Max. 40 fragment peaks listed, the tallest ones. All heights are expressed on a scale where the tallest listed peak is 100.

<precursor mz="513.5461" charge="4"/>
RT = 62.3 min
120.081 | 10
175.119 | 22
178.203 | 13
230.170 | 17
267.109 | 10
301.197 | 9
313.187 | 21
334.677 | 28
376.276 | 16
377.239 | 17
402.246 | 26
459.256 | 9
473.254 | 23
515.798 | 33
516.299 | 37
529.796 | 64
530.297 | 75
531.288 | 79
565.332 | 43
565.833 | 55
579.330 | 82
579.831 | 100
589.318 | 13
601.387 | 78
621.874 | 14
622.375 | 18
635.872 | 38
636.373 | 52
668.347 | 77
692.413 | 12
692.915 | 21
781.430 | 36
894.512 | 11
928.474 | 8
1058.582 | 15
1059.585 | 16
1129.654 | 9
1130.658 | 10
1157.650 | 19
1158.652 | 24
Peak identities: 579.831 b8 2+ M+1, 579.330 b8 2+, 531.288 y4, 668.347 y5, 530.297 b7 2+ M+1, 529.796 b7 2+, 636.373 b9 2+ M+1, 635.872 b9 2+, 781.430 y6, 334.677 y5 2+, 402.246 y3, 1158.652 b8 M+1, 473.254 b6 2+, 175.119 y1, 692.915 b10 2+ M+1, 1157.650 b8, 377.239 b1, 230.170 intact tag, 1059.585 b7 M+1, 1058.582 b7, 589.318 b3, 692.413 b10 2+, 894.512 y7, 1130.658 a8 M+1, 120.081 F immonium, 267.109 int(HE), 1129.654 a8, 928.474 b6-NH3
First choice: (tmt)-FPDREALVILHENIR
Estimated probability: 99%
Mods: a TMT 6/10/11-plex tag on the N-terminus
Elemental formula: C90[13C]4H152N25[15N]O25
Error: +1.3 ppm
Intensity explained: 73%
Bonds covered: 10 of 14
Source protein: Medium-chain acyl-CoA ligase ACSF2, mitochondrial (Acsf2, Q8VCW8)
Location: 85-99
Measured neutral mass: 2050.155 Da

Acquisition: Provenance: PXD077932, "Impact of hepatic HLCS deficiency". The material is from Mus musculus. Digestion: trypsin. For these measurements the instrument was Orbitrap Fusion Lumos and fragmentation was done by HCD.